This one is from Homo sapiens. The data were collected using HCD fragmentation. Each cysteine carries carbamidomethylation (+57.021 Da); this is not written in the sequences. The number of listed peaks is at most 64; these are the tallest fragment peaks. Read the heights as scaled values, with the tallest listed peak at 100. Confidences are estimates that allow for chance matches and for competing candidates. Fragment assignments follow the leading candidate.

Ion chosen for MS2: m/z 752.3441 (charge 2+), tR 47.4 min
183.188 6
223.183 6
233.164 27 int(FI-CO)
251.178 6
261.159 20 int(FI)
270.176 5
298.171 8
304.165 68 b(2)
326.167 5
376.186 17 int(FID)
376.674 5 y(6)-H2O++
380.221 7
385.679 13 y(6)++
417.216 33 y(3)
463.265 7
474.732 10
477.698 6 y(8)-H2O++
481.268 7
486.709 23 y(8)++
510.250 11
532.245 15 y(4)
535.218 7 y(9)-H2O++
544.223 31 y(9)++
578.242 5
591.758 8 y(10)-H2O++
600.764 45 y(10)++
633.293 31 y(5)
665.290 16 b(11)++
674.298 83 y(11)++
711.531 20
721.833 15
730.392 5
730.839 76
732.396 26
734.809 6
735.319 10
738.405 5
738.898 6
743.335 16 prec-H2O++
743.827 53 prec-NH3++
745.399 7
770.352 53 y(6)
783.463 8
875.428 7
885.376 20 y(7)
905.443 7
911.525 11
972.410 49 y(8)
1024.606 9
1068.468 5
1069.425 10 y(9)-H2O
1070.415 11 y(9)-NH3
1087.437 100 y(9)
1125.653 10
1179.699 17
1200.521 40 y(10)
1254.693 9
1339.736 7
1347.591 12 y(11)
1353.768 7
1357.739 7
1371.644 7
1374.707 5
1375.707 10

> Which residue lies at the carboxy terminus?
R, arginine.

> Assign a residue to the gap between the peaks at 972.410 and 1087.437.
The step is 115.027; aspartate (D) has residue mass 115.027 and matches it.

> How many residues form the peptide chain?
The peptide has 12 residues.

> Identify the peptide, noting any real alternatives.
{"(+43.01)-IFIDSDHTDNQR": "99%"}

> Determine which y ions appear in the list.
y3, y4, y5, y6, y7, y8, y9, y10 and y11.